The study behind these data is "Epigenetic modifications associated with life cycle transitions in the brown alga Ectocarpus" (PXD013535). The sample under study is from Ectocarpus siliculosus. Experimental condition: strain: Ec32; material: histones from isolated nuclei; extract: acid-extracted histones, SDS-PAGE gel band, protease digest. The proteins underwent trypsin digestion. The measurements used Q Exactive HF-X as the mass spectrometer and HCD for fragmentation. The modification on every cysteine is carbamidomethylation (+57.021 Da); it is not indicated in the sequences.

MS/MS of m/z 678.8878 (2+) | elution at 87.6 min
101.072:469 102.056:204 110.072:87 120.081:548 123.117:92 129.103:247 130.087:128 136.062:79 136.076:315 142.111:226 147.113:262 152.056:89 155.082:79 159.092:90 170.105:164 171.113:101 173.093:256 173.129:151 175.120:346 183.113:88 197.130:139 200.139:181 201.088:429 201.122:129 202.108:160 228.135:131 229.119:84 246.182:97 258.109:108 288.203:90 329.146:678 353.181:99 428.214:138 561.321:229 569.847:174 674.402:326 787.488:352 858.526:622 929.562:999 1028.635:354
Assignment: AEQVAALLCLLR
Estimated probability: 0.99
Runners-up: none found
Mods: only the fixed ones
Calculated mass: 1355.7595 Da
Precursor error: +1.1 ppm
Share of listed intensity explained: 63%
Backbone bonds with an ion: 9 of 11
Protein: Anthranilate Phosphoribosyltransferase (Esi_0003_0266, D7FW59)
Observed mass: 1355.761 Da
Order not fixed by the main ion series: A1-E2, C9-L10
Assignments:
101.07: Imm-Q
102.06: Imm-E
171.11: internal VA
173.09: a2
175.12: y1
200.14: internal QV-CO
201.09: b2
228.14: internal QV
258.11: internal EQ
288.20: y2
329.15: b3
428.21: b4
561.32: y4
674.40: y5
787.49: y6
858.53: y7
929.56: y8
1028.64: y9